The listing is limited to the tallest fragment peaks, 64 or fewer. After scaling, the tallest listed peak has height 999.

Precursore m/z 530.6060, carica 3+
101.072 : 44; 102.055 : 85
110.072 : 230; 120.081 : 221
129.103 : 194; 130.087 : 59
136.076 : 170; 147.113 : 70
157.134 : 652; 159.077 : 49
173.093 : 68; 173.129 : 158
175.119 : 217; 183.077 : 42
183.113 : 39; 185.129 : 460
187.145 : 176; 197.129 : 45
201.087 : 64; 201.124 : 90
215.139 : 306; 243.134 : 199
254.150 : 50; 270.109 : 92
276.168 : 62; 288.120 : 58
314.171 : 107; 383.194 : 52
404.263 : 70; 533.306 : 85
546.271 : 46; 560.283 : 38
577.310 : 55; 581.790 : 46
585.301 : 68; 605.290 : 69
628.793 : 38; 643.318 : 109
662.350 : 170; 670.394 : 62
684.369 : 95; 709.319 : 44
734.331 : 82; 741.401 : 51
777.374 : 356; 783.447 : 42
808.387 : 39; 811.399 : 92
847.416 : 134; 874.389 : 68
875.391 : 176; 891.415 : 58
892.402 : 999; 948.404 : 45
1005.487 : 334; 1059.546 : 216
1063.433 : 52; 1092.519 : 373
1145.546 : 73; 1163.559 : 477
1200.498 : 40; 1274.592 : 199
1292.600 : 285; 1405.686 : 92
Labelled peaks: 102.055 immonium E; 157.134 a2; 159.077 int. AS; 173.093 int. EA-28; 173.129 int. SL-28; 175.119 y1; 183.077 int. EA-18; 183.113 int. SL-18; 185.129 b2; 201.087 int. EA; 201.124 int. SL; 215.139 int. IE-28; 243.134 int. IE; 270.109 int. EAS-18; 276.168 y2; 288.120 int. EAS; 314.171 int. AIE; 404.263 y3; 533.306 y4; 662.350 y5; 777.374 y6; 874.389 y7-18; 892.402 y7; 1005.487 y8; 1092.519 y9; 1145.546 y10-18; 1163.559 y10; 1274.592 y11-18; 1292.600 y11; 1405.686 y12
Putative peptide: LAIEASLN[+0.9840]DEEKTR
How sure: 99%
Modified residues: deamidation on N8; Chemical formula: C66H112N18O27; Theoretical neutral mass: 1588.7944 Da; Precursor error: +1.1 ppm; Bonds covered: 12 of 13; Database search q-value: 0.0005; Neutral mass: 1588.796 Da

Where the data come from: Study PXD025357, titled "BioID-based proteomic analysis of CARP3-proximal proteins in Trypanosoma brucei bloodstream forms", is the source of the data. Organism of origin: Trypanosoma brucei. Sample conditions: material: cells; time: bloodstream form. The protease used was trypsin. The instrument used was Q Exactive. Fragment peaks have been charge-reduced to 1+ wherever their charge could be determined.